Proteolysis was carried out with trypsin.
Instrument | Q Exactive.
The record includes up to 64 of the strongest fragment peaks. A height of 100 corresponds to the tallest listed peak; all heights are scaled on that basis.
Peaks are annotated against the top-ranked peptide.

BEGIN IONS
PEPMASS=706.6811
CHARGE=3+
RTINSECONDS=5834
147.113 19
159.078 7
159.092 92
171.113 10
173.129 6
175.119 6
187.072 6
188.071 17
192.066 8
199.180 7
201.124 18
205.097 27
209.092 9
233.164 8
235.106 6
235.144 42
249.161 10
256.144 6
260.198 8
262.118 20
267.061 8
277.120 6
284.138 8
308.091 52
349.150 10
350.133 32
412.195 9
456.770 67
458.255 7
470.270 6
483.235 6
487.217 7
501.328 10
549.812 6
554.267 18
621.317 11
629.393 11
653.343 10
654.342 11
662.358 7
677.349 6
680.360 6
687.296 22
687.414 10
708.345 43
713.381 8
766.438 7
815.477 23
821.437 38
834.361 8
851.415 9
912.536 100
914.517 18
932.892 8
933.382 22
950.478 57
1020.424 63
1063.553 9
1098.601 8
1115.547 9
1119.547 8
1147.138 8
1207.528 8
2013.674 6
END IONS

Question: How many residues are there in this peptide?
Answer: A total of 19 residues.

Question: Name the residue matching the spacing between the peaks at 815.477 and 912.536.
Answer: The match is proline (P): gap 97.059, residue mass 97.053.

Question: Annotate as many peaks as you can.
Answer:
912.536: y8+
159.092: imm. W
456.770: y8++
1020.424: b10+
815.477: y7+
687.296: b7+
147.113: y1+
629.393: y6+
653.343: internal PWQAAV
834.361: b8+
260.198: y2+
1098.601: y9+
487.217: b5+
483.235: internal PWQA
235.106: b5-H2O++
549.812: y9++

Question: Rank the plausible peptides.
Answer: DGKGEAEFGEWPWQAAVLK - 0.99
Probably co-isolated: SDFLEISYPWR/2 at m/z 706.85, with y1+ 175.119, b3+ 350.133, y3+ 458.255, y4+ 621.317, y5+ 708.345, y6+ 821.437, y7+ 950.478, y8+ 1063.553